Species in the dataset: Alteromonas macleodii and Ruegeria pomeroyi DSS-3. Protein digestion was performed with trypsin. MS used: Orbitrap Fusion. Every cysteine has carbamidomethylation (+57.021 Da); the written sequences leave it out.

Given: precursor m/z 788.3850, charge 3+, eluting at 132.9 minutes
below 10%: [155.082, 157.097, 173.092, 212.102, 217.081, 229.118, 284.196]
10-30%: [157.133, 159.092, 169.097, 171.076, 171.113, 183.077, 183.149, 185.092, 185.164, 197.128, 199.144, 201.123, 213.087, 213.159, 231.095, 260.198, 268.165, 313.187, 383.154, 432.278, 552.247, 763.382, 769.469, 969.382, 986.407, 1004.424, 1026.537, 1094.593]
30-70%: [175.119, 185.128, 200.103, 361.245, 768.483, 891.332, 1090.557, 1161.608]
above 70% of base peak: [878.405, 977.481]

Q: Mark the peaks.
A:
  155.082 internal TA-H2O
  157.133 internal AL-CO
  171.113 internal VA
  173.092 internal TA
  185.128 internal AL
  185.164 internal IV-CO
  199.144 internal VV
  201.123 internal DI-CO
  213.087 b2-H2O
  213.159 internal IV
  217.081 internal SE
  229.118 internal DI
  231.095 b2
  260.198 y2
  284.196 internal VAL
  361.245 y3
  432.278 y4
  763.382 y7
  878.405 y8
  891.332 b9
  977.481 y9
  986.407 b10-H2O
  1004.424 b10
  1090.557 y10
  1161.608 y11

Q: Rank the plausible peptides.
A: ETSTADNGDIVVALVDDSEATLK
Confidence: high